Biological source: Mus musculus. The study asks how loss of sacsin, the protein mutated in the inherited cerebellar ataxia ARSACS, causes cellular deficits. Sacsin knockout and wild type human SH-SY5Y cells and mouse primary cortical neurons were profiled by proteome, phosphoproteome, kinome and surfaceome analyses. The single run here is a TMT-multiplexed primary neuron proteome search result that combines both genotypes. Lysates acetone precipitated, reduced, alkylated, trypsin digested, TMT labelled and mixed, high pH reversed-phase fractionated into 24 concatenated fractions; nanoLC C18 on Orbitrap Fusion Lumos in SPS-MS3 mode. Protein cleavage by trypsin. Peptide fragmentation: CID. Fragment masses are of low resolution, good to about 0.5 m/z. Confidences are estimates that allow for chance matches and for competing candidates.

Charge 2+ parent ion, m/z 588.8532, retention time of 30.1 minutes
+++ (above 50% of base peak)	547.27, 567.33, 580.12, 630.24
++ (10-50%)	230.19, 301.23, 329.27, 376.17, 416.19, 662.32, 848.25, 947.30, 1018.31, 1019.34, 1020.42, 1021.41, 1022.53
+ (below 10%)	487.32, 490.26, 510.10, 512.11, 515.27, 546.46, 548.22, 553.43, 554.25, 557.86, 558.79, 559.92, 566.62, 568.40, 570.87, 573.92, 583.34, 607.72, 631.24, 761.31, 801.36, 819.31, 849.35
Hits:
1. [TMT6plex]-VSVDGNK[TMT6plex]: 99%
Modified residues: a TMT 6/10/11-plex tag on the N-terminus and a TMT 6/10/11-plex tag on K7; Elemental formula: C45[13C]8H91N11[15N]2O16; Theoretical neutral mass: 1175.6916 Da; Cleavages seen: 6 of 6; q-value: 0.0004; Protein match: CTP synthase 2 (Ctps2, P70303); Position in protein: 131-137; Taxon: Mus musculus; Measured neutral mass: 1175.692 Da
What each peak is: 376.17 is y1 | 490.26 is y2 | 547.27 is y3 | 662.32 is y4 | 761.31 is y5 | 848.25 is y6 | 329.27 is b1 | 416.19 is b2 | 515.27 is b3 | 630.24 is b4 | 801.36 is b6 | 301.23 is a1 | 487.32 is a3 | 580.12 is precursor-H2O 2+ | 548.22 is y3 13C | 631.24 is b4 13C | 849.35 is y6 13C